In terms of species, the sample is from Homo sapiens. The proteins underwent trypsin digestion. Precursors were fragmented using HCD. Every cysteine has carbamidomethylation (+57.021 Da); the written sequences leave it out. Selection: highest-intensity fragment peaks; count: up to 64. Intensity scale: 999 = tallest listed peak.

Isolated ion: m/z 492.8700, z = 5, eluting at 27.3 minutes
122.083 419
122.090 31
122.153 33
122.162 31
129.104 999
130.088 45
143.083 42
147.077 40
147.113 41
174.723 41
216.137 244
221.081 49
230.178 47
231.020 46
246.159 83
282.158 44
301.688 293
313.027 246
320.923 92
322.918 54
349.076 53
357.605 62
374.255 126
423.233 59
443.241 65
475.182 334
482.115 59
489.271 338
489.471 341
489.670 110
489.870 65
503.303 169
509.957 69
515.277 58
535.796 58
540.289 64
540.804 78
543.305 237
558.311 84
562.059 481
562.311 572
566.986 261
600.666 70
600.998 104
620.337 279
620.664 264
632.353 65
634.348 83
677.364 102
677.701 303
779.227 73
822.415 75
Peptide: SKSKETTATKNRVPSAGDVEKAR (confidence 90%)
Error: +1.8 ppm
Protein: Mitochondrial import receptor subunit TOM34 (TOMM34, Q15785)
Protein positions: 172-194
Residues whose order the peaks leave open: S1-K2, S3-K4, T9-V13, P14-S15, A16-D18, A22-R23
Fragment annotation: 143.083 (b3-H2O²⁺) | 216.137 (b2) | 246.159 (y2) | 301.688 (y5²⁺) | 374.255 (y3) | 423.233 (y8²⁺) | 489.271 (precursor-H2O⁵⁺) | 489.471 (precursor-NH3⁵⁺) | 489.670 (precursor-NH3⁵⁺ iso1) | 489.870 (precursor-NH3⁵⁺ iso2) | 503.303 (y4) | 515.277 (y10²⁺) | 543.305 (y15³⁺) | 566.986 (y16³⁺) | 600.666 (y17³⁺) | 600.998 (y17³⁺ iso1) | 620.337 (b18³⁺) | 634.348 (y18³⁺) | 677.364 (y19³⁺)